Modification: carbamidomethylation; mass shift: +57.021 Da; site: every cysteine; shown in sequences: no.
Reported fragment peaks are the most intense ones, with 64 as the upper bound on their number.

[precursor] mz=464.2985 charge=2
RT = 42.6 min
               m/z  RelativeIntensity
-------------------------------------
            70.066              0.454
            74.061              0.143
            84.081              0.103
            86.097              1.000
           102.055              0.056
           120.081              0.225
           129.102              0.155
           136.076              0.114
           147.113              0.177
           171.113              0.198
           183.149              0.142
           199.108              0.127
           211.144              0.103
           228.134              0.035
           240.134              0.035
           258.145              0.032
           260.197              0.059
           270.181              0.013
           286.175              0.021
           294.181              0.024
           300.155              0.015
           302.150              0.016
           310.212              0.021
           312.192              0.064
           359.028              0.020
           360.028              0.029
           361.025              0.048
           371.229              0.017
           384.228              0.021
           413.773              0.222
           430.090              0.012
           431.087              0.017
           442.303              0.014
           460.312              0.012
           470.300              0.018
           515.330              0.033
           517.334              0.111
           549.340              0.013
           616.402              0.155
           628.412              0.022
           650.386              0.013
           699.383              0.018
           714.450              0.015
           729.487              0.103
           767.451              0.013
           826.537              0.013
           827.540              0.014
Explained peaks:
147.113  y1
260.197  y2
460.312  y4
517.334  y5
616.402  y6
729.487  y7
826.537  y8
413.773  y8++
199.108  b2
312.192  b3
129.102  y1-H2O
442.303  y4-H2O
294.181  b3-H2O
650.386  b7-H2O
74.061  a1
171.113  a2
183.149  PL-CO internal
211.144  PL internal
240.134  GSL-H2O internal
258.145  GSL internal
270.181  LVG internal
310.212  PLV internal
371.229  GSLL internal
70.066  imm(P)
84.081  imm(K-NH3)
86.097  imm(L/I)
827.540  y8 iso1
What it could be: {"TPLVGSLLK": "almost certain, 99%"}
Elemental formula: C43H78N10O12
Bond coverage: 7 of 8
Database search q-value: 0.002
Neutral mass: 926.582 Da

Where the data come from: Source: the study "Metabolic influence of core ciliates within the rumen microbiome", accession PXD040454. organism=Capra hircus. Conditions of this sample: material: rumen fluid. Proteolysis was carried out with trypsin. The experiment used Q Exactive HF as its mass spectrometer.